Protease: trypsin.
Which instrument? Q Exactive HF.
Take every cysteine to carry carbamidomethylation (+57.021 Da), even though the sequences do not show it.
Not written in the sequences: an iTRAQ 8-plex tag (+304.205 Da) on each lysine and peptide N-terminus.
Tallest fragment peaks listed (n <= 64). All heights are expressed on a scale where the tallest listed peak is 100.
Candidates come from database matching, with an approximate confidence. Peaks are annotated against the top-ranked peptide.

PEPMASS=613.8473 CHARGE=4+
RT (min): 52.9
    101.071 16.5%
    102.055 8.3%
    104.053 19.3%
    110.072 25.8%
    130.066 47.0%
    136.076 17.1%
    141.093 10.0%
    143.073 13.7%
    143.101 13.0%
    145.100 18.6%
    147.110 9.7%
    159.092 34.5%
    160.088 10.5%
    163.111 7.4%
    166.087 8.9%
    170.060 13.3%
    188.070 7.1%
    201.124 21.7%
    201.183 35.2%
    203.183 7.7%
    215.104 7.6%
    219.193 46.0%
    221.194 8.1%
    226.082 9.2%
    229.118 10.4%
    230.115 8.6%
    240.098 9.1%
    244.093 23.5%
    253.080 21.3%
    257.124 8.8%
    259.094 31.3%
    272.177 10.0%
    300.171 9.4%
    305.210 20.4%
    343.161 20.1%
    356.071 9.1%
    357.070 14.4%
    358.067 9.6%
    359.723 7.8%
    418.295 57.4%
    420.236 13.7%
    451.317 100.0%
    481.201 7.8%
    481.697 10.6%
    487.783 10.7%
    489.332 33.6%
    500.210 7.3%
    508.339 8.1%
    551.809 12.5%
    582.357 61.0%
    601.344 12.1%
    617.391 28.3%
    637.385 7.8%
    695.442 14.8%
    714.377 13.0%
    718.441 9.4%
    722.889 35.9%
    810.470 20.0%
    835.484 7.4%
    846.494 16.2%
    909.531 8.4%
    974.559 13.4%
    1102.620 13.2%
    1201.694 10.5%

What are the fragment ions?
[(101.071, "imm(Q)"), (102.055, "imm(E)"), (104.053, "imm(M)"), (305.210, "cleaved tag"), (343.161, "VNE internal"), (418.295, "b1"), (451.317, "y1"), (489.332, "b2"), (582.357, "y2"), (617.391, "b3"), (695.442, "y3"), (718.441, "b4"), (810.470, "y4"), (846.494, "b5"), (909.531, "y5"), (974.559, "b6"), (1102.620, "b7"), (1201.694, "b8")]

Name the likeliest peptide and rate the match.
LAQTQQQVNEVVDIMK
Confidence: high, 99%

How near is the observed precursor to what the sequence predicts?
The calculated m/z equals 613.8477; accordingly, the error equals -0.6 ppm.

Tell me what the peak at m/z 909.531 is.
The peak at m/z 909.531 is y5: the last 5 residues (VDIMK), charge 1+.

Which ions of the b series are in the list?
b1, b2, b3, b4, b5, b6, b7 and b8.

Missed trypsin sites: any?
None present.